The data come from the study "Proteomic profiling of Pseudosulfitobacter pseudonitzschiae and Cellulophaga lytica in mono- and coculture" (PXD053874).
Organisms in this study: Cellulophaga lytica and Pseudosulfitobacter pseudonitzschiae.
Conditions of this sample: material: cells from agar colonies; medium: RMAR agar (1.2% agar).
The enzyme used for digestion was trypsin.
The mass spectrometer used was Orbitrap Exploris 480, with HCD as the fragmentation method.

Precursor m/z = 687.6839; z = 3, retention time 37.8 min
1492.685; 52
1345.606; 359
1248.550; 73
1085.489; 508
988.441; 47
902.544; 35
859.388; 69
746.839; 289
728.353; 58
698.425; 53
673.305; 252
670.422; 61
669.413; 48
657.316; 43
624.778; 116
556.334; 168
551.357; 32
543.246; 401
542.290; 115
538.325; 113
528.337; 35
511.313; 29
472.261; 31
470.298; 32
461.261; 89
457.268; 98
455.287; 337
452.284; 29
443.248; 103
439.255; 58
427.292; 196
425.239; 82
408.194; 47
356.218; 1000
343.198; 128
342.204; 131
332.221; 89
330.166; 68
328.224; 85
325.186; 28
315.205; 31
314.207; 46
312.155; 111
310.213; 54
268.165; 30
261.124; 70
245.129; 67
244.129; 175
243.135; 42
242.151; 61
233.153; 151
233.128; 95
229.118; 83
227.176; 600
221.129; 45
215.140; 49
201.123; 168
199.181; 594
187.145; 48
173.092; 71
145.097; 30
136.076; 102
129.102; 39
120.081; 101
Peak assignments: 542.290 [y4] | 657.316 [y5 +D] | 728.353 [y6 +A] | 859.388 [y7 +M] | 988.441 [y8 +E] | 1085.489 [y9 +P] | 543.246 [y9++] | 1248.550 [y10 +Y] | 624.778 [y10++] | 1345.606 [y11 +P] | 673.305 [y11++] | 1492.685 [y12 +F] | 746.839 [y12++] | 227.176 [b2 +IL] | 328.224 [b3 +T] | 470.298 [b5 +AA] | 310.213 [b3-H2O] | 452.284 [b5-H2O] | 551.357 [b6-H2O] | 698.425 [b7-H2O] | 199.181 [a2] | 145.097 [internal TA-CO] | 173.092 [internal TA] | 187.145 [internal LT-CO] | 215.140 [internal LT] | 233.128 [internal PY-CO] | 242.151 [internal AAV] | 244.129 [internal TAA] | 245.129 [internal FP] | 261.124 [internal PY] | 343.198 [internal TAAV] | 408.194 [internal FPY] | 120.081 [imm(F)] | 136.076 [imm(Y)]
Possible sequences:
1. ILTAAVFPYPEMADHMVR, 99%
Modifications: none
Chemical formula: C94H145N23O25S2
Precursor error: +3.7 ppm
Matched intensity: 58%
Cleavages seen: 12 of 17
Source protein: Glycosyl hydrolase-like 10 domain-containing protein (Celly_2336, F0RGV1)
Species: Cellulophaga lytica
Precursor neutral mass: 2060.030 Da
Order not fixed by the main ion series: H15-R18